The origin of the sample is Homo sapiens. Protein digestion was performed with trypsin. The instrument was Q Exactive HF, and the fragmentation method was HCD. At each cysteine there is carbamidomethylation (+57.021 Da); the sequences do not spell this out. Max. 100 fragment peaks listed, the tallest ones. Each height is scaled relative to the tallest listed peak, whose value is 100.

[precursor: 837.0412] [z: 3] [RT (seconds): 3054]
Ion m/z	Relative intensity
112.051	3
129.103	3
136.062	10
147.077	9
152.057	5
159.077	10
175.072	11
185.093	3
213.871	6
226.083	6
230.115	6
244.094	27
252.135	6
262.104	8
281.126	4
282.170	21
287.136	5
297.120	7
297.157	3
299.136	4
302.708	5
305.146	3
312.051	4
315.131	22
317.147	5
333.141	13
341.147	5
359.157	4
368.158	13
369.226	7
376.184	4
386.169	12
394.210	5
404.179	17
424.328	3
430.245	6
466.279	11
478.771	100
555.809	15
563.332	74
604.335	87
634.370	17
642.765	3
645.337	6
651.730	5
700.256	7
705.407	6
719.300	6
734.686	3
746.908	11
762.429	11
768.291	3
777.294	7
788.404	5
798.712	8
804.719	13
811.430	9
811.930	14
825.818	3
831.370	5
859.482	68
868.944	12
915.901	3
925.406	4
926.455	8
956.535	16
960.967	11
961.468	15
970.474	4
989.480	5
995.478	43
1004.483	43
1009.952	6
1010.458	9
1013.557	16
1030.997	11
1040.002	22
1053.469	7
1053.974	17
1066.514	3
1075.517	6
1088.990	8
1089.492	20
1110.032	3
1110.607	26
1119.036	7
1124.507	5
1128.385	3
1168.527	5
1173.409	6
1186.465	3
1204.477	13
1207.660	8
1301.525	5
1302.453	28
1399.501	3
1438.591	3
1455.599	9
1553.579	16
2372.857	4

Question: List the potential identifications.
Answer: SSSAASS[Phospho]DDEREPPGPPGAAPPPPR 0.99

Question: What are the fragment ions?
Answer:
ion	m/z
y3	369.23
y4	466.28
y5	563.33
y5++	282.17
y6	634.37
y7	705.41
y8	762.43
y9	859.48
y9++	430.25
y10	956.54
y10++	478.77
y11	1013.56
y12	1110.61
y12++	555.81
y13	1207.66
y13++	604.34
y15++	746.91
y16++	811.43
y17++	868.94
y18++	926.46
y19++	1009.95
y20++	1053.47
y21++	1088.99
y22++	1124.51
b2	175.07
b3	262.10
b4	333.14
b5	404.18
b11	1173.41
b12	1302.45
b12++	651.73
b13	1399.50
b13++	700.26
b15	1553.58
b15++	777.29
b16++	825.82
y19-H3PO4++	960.97
y20-H3PO4++	1004.48
y21-H3PO4++	1040.00
y22-H3PO4++	1075.52
y23-H3PO4++	1119.04
b3-H2O	244.09
b4-H2O	315.13
b5-H2O	386.17
b12-H3PO4	1204.48
b13-H3PO4	1301.53
b15-H3PO4	1455.60
b15-H2O++	768.29
a2	147.08
a4	305.15
a5	376.18
p-NH3+++	831.37
internal SA	159.08
internal SAA	230.12
internal PPG	252.14
internal PGAA	297.16
internal SSAA	317.15
internal PPGAA	394.21
y16++ isotope	811.93
y19-H3PO4++ isotope	961.47
y19++ isotope	1010.46
y20++ isotope	1053.97
y21++ isotope	1089.49

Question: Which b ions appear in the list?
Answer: b2, b3, b4, b5, b11, b12, b13, b15 and b16.

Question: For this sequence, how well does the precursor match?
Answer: Calc. m/z 837.0379, error +4.0 ppm.

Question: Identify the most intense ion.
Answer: m/z: 478.771 | Ion: y10++ | Description: the last 10 residues (PPGAAPPPPR), charge 2+